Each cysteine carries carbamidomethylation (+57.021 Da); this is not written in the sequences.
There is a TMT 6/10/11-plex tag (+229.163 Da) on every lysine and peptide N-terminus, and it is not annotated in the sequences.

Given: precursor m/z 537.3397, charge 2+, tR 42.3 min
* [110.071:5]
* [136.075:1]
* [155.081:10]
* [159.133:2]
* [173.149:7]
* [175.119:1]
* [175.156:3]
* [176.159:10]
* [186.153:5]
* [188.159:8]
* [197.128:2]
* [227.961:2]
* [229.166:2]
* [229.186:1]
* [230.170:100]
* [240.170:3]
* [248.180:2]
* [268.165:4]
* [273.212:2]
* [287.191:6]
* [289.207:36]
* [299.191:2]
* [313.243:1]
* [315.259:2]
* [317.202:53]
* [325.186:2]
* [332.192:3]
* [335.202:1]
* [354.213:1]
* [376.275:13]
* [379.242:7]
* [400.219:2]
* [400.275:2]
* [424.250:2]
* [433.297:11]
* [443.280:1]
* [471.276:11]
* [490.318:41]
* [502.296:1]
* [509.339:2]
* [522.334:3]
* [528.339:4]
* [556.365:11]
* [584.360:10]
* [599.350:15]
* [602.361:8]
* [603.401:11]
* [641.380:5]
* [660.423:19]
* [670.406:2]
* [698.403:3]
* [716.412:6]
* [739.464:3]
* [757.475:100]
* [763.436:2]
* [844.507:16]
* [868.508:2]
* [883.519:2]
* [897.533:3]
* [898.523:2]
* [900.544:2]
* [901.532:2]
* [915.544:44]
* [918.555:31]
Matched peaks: 376.275: y1, 433.297: y2, 490.318: y3, 603.401: y4, 660.423: y5, 757.475: y6, 379.242: y6++, 317.202: b1, 471.276: b3, 584.360: b4, 641.380: b5, 698.403: b6, 289.207: a1, 443.280: a3, 556.365: a4, 670.406: a6, 528.339: precursor-H2O++, 155.081: internal-PG, 268.165: internal-PGI, 325.186: internal-PGIG, 230.170: tag ion
Leading candidate: SPGIGGK
Confidence: confident, 99%
Modified residues: only the fixed ones
Molecular formula: C42[13C]8H86N10[15N]2O13
Monoisotopic mass: 1072.6646 Da
Error: +0.2 ppm
Matched intensity: 67%
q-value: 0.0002

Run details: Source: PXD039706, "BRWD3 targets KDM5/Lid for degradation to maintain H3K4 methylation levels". The sample was sourced from Drosophila melanogaster. Conditions of this sample: material: embryos; time: 18-24 h after egg laying; extract: anti-HA immunoprecipitation; mixed conditions: BRWD3-HA IP and Oregon-R control IP, 3 replicates each. The enzyme used for digestion was trypsin. Tandem mass spectra were obtained on Orbitrap Fusion by means of HCD fragmentation.